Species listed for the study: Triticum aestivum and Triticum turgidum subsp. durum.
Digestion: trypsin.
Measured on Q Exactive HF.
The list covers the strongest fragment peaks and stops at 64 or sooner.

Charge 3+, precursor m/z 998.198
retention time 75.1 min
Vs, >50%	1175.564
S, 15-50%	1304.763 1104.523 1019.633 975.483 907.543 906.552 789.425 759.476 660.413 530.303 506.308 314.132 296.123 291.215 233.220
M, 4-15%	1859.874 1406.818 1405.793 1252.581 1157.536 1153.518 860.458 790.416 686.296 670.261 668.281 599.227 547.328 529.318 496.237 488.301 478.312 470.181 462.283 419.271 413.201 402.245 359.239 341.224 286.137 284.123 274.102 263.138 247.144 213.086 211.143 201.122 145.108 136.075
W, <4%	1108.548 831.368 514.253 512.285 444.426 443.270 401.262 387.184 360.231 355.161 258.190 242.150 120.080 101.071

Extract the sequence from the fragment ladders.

Precursor (3+) at m/z 998.198: neutral mass 2991.572 Da.

y ions, from the C-terminus, starting at water plus a proton (19.018):
y1 291.215: +272.197 = K(+144.10)
y2 419.271: +128.056 = Q
y3 547.328: +128.057 = Q
y4 660.413: +113.085 = L/I
y5 759.476: +99.063 = V
y6 906.552: +147.076 = F
y7 1019.633: +113.081 = L/I
y ion 1304.763: +285.130 = maybe E + R, or V + W; order not shown
y ion 1405.793: +101.030 = T
Remainder from the last y ion to MH+: 1586.79 = residues not identified by this step

b ladder, starting at 1.007 for a proton, read from the N-terminus:
b1 258.190: +257.183 = L/I with the terminal +144.10
b2 359.239: +101.049 = T
b3 506.308: +147.069 = F
b ion 789.425: +283.117 = maybe P + W; order not shown
b ion 860.458: +71.033 = A
b ion 975.483: +115.025 = D
b ion 1104.523: +129.040 = E
b ion 1175.564: +71.041 = A

From b 1175.564, y 1405.793 and the neutral mass: 412.23 = residues not identified by this step

What the steps support is [+144.1021]-LTF{283.117}ADEA{412.23}T{285.130}LFVLQQK[+144.1021]; they leave the rest open. Mass does not tell L from I, so L stands for either.

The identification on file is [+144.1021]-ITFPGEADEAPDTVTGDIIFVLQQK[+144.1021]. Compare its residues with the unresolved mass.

283.117: PGE, 283.117 by calculation
412.23: PDTV, 412.196 by calculation
285.130: GDI, 285.132 by calculation
Peptide mass: 2991.568 Da (calculated).

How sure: 0.99
Fragment matches: Q immonium 101.071, F immonium 120.080, whole tag 145.108, int TV 201.122, int PD 213.086, int LQ 242.150, int FV 247.144, b1 258.190, int TGD 274.102, int PGE 284.123, int GDI 286.137, y1 291.215, int PDT-18 296.123, int PDT 314.132, b2-18 341.224, int PGEA 355.161, b2 359.239, int TGDI 387.184, y2-18 401.262, y2-17 402.245, int PDTV 413.201, y2 419.271, a3 478.312, b3-18 488.301, b3 506.308, y3-18 529.318, y3-17 530.303, y3 547.328, int PGEADE 599.227, y4 660.413, y5 759.476, b6 789.425, b7 860.458, y6 906.552, b8 975.483, y7 1019.633, b9 1104.523, b10-18 1157.536, b10 1175.564, y10 1304.763, y11 1405.793